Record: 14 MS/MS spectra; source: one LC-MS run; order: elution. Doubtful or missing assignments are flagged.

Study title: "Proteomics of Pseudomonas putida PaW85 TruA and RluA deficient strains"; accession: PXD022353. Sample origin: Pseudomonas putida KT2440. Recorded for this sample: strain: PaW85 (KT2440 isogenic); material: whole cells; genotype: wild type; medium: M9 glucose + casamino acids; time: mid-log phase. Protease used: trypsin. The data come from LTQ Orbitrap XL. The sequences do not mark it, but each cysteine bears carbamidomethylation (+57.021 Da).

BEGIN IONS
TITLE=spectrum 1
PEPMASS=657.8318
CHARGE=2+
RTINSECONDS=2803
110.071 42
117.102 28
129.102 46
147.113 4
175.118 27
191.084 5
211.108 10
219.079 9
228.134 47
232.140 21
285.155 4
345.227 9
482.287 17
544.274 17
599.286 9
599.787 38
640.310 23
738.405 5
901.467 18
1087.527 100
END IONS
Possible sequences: {"VQGEYQQHLGR": "99%"}
Formula: C56H87N19O18
Error: +1.1 ppm
Fragment assignments:
  110.071 immonium H
  175.118 y1
  211.108 b2-NH3
  228.134 b2
  232.140 y2
  285.155 b3
  345.227 y3
  482.287 y4
  544.274 y9++
  599.286 y10-H2O++
  599.787 y10-NH3++
  738.405 y6
  901.467 y7
  1087.527 y9

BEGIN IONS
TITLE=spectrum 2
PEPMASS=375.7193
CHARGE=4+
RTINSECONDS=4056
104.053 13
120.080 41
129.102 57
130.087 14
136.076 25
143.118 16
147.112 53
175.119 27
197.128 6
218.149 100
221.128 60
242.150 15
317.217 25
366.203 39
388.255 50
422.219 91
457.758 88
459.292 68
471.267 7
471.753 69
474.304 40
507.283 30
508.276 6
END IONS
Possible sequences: {"GGRVTKEDVVAAVAK": "99%"}
Formula: C64H114N20O21
Error: +0.9 ppm
Fragment assignments:
  129.102 y1-H2O
  130.087 y1-NH3
  147.112 y1
  218.149 y2
  242.150 internal VAA
  317.217 y3
  388.255 y4
  422.219 b8++
  459.292 y5
  471.267 b5
  471.753 b9++

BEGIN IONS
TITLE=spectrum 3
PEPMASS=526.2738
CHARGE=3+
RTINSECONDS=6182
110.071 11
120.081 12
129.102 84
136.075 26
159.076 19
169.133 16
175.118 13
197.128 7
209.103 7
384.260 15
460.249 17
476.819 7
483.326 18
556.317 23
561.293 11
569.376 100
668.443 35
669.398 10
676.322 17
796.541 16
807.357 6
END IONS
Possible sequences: {"RGLTGALTMDTPSTR": "99%"}
Formula: C64H113N21O23S
Error: -2.7 ppm
Fragment assignments:
  175.118 y1
  460.249 y4
  556.317 b6
  561.293 y5
  669.398 b7
  676.322 y6
  807.357 y7

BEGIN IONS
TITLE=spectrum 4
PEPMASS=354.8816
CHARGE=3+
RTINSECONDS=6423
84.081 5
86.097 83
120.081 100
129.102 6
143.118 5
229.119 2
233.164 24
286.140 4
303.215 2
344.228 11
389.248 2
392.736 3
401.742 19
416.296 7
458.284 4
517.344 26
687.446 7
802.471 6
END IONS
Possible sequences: {"FIDGLTIRK": "50%", "FLDGLTIRK": "50%"}
These differ only by I and L, which have the same mass.
Fragment assignments for the leading candidate:
  84.081 immonium K-NH3
  86.097 immonium L/I
  120.081 immonium F
  129.102 y1-H2O
  229.119 internal ID
  233.164 a2
  286.140 internal IDG
  303.215 y2
  344.228 y6++
  392.736 y7-H2O++
  401.742 y7++
  416.296 y3
  458.284 y8++
  517.344 y4
  687.446 y6
  802.471 y7

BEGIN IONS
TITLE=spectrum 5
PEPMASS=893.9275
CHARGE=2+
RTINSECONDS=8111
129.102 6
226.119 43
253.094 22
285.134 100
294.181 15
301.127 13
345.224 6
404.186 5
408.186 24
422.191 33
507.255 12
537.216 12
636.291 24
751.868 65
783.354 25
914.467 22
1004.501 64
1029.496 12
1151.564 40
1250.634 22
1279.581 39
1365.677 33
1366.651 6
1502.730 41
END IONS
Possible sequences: {"FHHDVFPDQQELFK": "90%"}
Formula: C84H115N21O23
Error: -3.9 ppm
Fragment assignments:
  129.102 y1-H2O
  253.094 internal HD
  285.134 b2
  294.181 y2
  404.186 b3-H2O
  422.191 b3
  537.216 b4
  636.291 b5
  751.868 y12++
  783.354 b6
  1004.501 y8
  1151.564 y9
  1250.634 y10
  1365.677 y11
  1502.730 y12

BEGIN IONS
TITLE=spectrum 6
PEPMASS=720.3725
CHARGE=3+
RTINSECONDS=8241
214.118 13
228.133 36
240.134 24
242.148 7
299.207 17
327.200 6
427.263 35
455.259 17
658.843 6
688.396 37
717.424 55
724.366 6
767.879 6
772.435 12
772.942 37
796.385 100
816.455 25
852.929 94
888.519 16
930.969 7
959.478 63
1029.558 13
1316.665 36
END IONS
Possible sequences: {"GALGGVLGSMGTENVQGEVQKK": "90%"}
Formula: C90H155N27O32S
Error: -4.4 ppm
Fragment assignments:
  214.118 internal NV
  228.133 internal VQ
  242.148 b3
  327.200 internal LGGV
  427.263 a6
  455.259 b6
  658.843 y12++
  688.396 y6
  724.366 y13++
  767.879 y14++
  796.385 y15++
  816.455 y7
  852.929 y16++
  930.969 y18++
  959.478 y19++
  1029.558 y9
  1316.665 y12

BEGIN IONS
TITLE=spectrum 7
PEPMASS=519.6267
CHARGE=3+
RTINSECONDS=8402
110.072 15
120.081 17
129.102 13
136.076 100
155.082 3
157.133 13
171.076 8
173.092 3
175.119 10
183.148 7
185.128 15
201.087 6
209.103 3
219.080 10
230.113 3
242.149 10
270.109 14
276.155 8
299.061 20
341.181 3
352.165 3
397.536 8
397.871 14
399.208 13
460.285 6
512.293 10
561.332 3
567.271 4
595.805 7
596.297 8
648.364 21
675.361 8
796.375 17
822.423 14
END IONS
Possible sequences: {"ALAPITGDGLSTSVVR": "90%"}
Formula: C67H117N19O23
Error: +0.8 ppm
Fragment assignments:
  157.133 a2
  175.119 y1
  185.128 b2
  460.285 y4
  561.332 y5
  648.364 y6

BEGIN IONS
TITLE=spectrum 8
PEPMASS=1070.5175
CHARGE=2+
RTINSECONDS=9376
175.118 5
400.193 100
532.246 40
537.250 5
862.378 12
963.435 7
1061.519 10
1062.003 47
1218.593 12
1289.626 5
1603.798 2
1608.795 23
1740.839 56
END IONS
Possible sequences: {"RQDHPNIPFQLFDNGGER": "60%", "something unlisted": "40%"}
Fragment assignments:
  175.118 y1
  400.193 b3
  532.246 y5
  537.250 b4
  1061.519 precursor-H2O++
  1062.003 precursor-NH3++
  1603.798 y14
  1608.795 b13
  1740.839 y15

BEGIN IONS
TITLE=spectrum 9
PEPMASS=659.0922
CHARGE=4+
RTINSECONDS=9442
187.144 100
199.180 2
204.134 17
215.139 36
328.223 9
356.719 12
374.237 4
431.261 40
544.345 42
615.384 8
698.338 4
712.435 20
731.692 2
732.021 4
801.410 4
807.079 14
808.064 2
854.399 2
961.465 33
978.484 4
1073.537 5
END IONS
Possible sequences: {"TLLLTHNVETLGHMSCNPAIGGIGK": "90%"}
Formula: C113H189N33O35S2
Error: -2.6 ppm
Fragment assignments:
  187.144 a2
  204.134 y2
  215.139 b2
  328.223 b3
  356.719 y8++
  374.237 y4
  431.261 y5
  544.345 y6
  615.384 y7
  712.435 y8
  731.692 y21+++
  732.021 y21+++ M+1
  807.079 y23+++
  961.465 b17++
  1073.537 y11

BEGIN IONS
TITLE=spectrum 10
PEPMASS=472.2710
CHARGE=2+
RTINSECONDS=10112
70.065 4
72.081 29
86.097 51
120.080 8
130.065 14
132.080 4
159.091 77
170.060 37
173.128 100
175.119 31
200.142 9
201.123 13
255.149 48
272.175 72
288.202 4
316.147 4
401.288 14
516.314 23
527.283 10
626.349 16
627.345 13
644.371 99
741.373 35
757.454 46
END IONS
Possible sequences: {"WLQDILR": "99%"}
Formula: C44H70N12O11
Error: -1.3 ppm
Fragment assignments:
  86.097 immonium L/I
  159.091 immonium W
  175.119 y1
  272.175 a2
  288.202 y2
  401.288 y3
  516.314 y4
  627.345 y5-NH3
  644.371 y5
  757.454 y6

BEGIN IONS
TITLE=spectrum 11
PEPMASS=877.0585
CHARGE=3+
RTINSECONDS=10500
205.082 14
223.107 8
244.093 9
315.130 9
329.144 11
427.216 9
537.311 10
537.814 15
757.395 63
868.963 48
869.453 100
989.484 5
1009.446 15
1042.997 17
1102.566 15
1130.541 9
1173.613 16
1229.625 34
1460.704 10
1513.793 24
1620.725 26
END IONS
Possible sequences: {"VDNVFGDRNLVCACPSIESYQDA": "90%"}
Formula: C110H169N31O40S2
Error: -1.8 ppm
Fragment assignments:
  205.082 y2
  315.130 y3-H2O
  329.144 b3
  427.216 internal PSIE
  1009.446 y9
  1229.625 b11
  1460.704 b13
  1620.725 b14

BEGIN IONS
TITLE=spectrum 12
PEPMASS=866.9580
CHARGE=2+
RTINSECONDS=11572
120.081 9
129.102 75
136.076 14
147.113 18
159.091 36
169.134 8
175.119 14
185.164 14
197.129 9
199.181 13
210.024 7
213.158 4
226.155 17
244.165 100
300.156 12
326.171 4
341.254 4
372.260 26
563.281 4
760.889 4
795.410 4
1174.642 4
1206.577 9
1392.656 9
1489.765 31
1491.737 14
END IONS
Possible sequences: {"KIVWCLEQLGFDPK": "90%"}
Formula: C81H125N19O21S
Error: -0.2 ppm
Fragment assignments:
  120.081 immonium F
  129.102 y1-H2O
  147.113 y1
  159.091 immonium W
  185.164 internal IV-CO
  213.158 internal IV
  226.155 y2-H2O
  244.165 y2
  341.254 b3
  563.281 y5
  1206.577 y10
  1392.656 y11
  1489.765 b12
  1491.737 y12

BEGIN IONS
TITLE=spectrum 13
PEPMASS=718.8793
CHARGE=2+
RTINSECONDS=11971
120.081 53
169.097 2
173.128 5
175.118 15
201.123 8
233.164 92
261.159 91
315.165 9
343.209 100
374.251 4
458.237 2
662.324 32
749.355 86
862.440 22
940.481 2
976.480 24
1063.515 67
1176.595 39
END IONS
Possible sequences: {"FLLSNLSGFDPAR": "99%"}
Formula: C66H101N17O19
Error: -1.3 ppm
Fragment assignments:
  120.081 immonium F
  169.097 internal PA
  173.128 internal LS-CO
  175.118 y1
  201.123 internal LS
  233.164 a2
  261.159 b2
  315.165 internal LSN
  343.209 y3
  458.237 y4
  662.324 y6
  749.355 y7
  862.440 y8
  976.480 y9
  1063.515 y10
  1176.595 y11

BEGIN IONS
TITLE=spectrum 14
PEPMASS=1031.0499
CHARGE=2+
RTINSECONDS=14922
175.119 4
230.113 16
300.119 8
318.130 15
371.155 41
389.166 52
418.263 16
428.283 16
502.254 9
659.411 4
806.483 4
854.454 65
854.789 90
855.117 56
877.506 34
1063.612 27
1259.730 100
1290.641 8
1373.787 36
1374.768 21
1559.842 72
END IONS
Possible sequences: {"TDTAIGENPVSVAFAAVSLAK": "99%"}
Formula: C91H149N23O31
Error: +3.0 ppm
Fragment assignments:
  300.119 b3-H2O
  318.130 b3
  371.155 b4-H2O
  389.166 b4
  418.263 y4
  502.254 b5
  659.411 y7
  806.483 y8
  877.506 y9
  1063.612 y11
  1259.730 y13
  1373.787 y14
  1559.842 y16